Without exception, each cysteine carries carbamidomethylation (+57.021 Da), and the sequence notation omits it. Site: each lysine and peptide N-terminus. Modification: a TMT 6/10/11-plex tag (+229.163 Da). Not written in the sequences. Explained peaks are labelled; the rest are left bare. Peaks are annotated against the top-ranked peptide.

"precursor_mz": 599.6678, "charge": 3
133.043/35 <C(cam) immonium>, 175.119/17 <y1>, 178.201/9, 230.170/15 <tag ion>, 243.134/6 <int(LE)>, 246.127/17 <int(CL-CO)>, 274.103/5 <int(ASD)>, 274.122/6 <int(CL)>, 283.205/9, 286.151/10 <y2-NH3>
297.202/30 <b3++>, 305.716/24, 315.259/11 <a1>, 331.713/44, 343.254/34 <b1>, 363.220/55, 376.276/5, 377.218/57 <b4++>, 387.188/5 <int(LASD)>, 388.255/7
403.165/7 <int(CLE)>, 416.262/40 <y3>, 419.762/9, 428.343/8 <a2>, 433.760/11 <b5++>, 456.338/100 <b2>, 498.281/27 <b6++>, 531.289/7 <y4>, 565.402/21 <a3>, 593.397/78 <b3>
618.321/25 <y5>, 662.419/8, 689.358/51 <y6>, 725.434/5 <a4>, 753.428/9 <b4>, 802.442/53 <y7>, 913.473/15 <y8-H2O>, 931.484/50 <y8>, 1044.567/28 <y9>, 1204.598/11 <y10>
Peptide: ILHCLELASDIQR [99%]
Modified residues: only the fixed ones; Mass error: -0.1 ppm; Explained intensity: 82%; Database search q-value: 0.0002; Protein: Biliverdin reductase A (Blvra, Q9CY64); Precursor neutral mass: 1795.982 Da; Stretches of unproven order: I11-Q12

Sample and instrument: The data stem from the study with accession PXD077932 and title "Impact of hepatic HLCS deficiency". Sample source (organism): Mus musculus. The sample: run type: fraction series; material: liver; genotype: Hlcs floxed; time: 24 h fasted; tmt mix: eGFP-injected control and iCre-injected Hlcs liver knockout; fraction: 7. Enzyme: trypsin. The instrument was Orbitrap Fusion Lumos, and the fragmentation method was HCD.